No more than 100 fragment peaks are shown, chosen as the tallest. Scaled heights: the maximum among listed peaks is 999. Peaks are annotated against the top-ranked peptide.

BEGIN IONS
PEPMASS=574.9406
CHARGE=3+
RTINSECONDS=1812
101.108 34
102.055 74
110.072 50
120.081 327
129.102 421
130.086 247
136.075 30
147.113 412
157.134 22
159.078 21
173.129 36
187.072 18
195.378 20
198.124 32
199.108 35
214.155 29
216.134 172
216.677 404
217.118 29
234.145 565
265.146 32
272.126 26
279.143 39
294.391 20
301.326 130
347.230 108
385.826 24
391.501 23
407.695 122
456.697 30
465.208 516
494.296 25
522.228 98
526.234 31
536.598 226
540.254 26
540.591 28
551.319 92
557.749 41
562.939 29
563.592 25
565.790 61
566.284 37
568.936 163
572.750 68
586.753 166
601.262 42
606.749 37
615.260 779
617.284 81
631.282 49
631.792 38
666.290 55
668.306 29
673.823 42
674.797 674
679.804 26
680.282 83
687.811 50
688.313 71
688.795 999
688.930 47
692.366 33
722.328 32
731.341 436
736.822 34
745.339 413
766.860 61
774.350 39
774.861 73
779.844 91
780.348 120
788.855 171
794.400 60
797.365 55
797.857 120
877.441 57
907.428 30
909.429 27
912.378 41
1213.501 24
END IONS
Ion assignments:
| m/z | ion |
|---|---|
| 147.113 | y1 +K |
| 234.145 | y2 +S |
| 347.230 | y3 +L |
| 494.296 | y4 +F |
| 551.319 | y5 +G |
| 794.400 | y7 +NE |
| 909.429 | y8 +D |
| 536.598 | y14+++ |
| 279.143 | b4++ |
| 407.695 | b7++ +AGE |
| 465.208 | b8++ +D |
| 522.228 | b9++ +N |
| 586.753 | b10++ +E |
| 615.260 | b11++ +G |
| 688.795 | b12++ +F |
| 745.339 | b13++ +L |
| 788.855 | b14++ +S |
| 129.102 | y1-H2O |
| 130.086 | y1-NH3 |
| 216.134 | y2-H2O |
| 217.118 | y2-NH3 |
| 540.254 | b4-NH3 |
| 668.306 | b6-NH3 |
| 797.365 | b7-NH3 |
| 912.378 | b8-NH3 |
| 456.697 | b8-NH3++ |
| 606.749 | b11-NH3++ |
| 680.282 | b12-NH3++ |
| 736.822 | b13-NH3++ |
| 779.844 | b14-H2O++ |
| 780.348 | b14-NH3++ |
| 568.936 | prec-H2O+++ |
| 159.078 | int GE-CO |
| 187.072 | int GE |
| 101.108 | imm. K |
| 102.055 | imm. E |
| 120.081 | imm. F |
Likeliest peptide: DRREAGEDNEGFLSK
Est. probability: 99%
PTMs: none
Formula: C70H111N23O28
Theoretical neutral mass: 1721.7969 Da
Intensity explained: 67%
Backbone bonds with an ion: 10 of 14
Protein: DnaJ homolog subfamily A member 3, mitochondrial (Dnaja3, Q99M87)
Organism: Mus musculus

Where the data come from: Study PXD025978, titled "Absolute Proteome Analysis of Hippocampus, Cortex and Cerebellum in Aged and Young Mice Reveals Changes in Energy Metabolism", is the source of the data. Material from Mus musculus was analysed. The sample was digested using trypsin. The spectra come from Q Exactive HF, and fragmentation was by HCD.